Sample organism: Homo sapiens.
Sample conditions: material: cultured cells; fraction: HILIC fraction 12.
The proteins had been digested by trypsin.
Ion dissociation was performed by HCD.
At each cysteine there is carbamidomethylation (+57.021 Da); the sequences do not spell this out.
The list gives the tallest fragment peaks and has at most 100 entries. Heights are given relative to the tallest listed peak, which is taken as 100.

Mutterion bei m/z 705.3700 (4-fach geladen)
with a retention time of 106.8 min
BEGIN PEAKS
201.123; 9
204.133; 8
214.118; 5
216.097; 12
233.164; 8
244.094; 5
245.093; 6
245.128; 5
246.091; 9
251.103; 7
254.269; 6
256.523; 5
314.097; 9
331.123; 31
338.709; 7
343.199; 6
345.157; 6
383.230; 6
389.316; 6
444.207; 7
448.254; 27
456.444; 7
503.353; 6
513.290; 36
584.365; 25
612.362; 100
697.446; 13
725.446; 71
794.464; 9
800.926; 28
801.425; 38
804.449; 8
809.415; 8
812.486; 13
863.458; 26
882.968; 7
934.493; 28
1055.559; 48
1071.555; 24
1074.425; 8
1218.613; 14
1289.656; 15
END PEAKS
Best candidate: RWVAVLSQDYPTLAFHASLTNPFGK
Probability: 0.99
Mods: none | Formula: C132H196N34O35 | Theoretical neutral mass: 2817.4602 Da | Bond coverage: 12 of 24 | Source protein: Nucleolar GTP-binding protein 2 (GNL2, Q13823) | Protein's organism: Homo sapiens | Precursor neutral mass: 2817.451 Da
Fragment assignments:
612.362	b5
725.446	b6
1055.559	b9
801.425	b14++ isotope
513.290	b4
331.123	internal SQD
934.493	y9
800.926	b14++
448.254	y4
863.458	y8
584.365	a5
1071.555	y10
1289.656	y12
1218.613	b10
697.446	a6
216.097	internal SQ
794.464	b7-H2O
201.123	internal LS
204.133	y2
444.207	internal LSQD
383.230	internal PTLA
244.094	internal QD
245.128	internal PF